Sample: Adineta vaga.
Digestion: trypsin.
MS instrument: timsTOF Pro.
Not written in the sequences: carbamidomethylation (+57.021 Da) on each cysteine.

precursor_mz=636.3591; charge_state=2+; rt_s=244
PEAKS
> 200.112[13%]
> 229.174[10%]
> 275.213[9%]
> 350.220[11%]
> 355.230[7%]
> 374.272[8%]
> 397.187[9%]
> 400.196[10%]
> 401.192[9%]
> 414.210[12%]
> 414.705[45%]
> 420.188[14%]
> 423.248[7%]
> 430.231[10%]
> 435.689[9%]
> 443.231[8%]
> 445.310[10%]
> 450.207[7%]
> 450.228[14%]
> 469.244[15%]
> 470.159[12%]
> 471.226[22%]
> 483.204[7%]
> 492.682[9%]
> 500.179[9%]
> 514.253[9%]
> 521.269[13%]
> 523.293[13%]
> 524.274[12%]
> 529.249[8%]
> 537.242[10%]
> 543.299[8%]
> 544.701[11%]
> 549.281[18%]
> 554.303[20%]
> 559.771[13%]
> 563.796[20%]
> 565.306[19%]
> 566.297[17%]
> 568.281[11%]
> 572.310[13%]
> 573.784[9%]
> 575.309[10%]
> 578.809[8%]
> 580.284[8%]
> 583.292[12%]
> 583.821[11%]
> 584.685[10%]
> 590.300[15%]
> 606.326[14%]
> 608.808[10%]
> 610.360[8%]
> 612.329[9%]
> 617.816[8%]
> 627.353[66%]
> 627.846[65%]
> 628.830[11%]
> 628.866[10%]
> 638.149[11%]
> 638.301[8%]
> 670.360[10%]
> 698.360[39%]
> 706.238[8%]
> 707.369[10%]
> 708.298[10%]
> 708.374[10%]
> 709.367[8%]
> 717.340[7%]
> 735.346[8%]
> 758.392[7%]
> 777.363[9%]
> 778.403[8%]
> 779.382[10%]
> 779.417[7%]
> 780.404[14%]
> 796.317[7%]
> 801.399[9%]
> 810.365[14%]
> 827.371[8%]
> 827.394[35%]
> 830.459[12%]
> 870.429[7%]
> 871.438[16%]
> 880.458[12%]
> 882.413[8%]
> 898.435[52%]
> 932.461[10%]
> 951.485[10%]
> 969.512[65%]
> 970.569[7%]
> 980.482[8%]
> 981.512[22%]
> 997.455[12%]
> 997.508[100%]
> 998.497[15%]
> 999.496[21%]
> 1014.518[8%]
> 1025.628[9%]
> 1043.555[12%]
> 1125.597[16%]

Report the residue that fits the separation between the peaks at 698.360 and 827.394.
Between the peaks lies a gap of 129.034, matching glutamate (E), for which the residue mass is 129.043.

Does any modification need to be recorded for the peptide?
No, there is none to report.

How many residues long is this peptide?
It contains 11 residues.

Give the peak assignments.
* 275.213 = y2+
* 374.272 = y3+
* 400.196 = b3+
* 414.210 = b7++
* 445.310 = y4+
* 471.226 = b4+
* 554.303 = b10-H2O++
* 566.297 = b5-H2O+
* 627.353 = prec-H2O++
* 627.846 = prec-NH3++
* 670.360 = a6+
* 698.360 = b6+
* 810.365 = b7-NH3+
* 827.394 = b7+
* 898.435 = b8+
* 969.512 = a9+
* 980.482 = b9-NH3+
* 997.508 = b9+
* 1125.597 = b10+

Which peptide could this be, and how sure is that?
RQDALNEAVKK [confident, 99%]

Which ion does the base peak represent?
m/z 997.508 is labelled b9+, which refers to the first 9 residues (RQDALNEAV), charge 1+.

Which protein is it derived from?
Uncharacterized protein (BJG266_LOCUS20704, A0A815T6B6, Adineta steineri), residues 40 to 50.

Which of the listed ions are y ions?
y2, y3 and y4.

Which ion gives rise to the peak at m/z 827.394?
That's b7+ at m/z 827.394, in other words the first 7 residues (RQDALNE), charge 1+.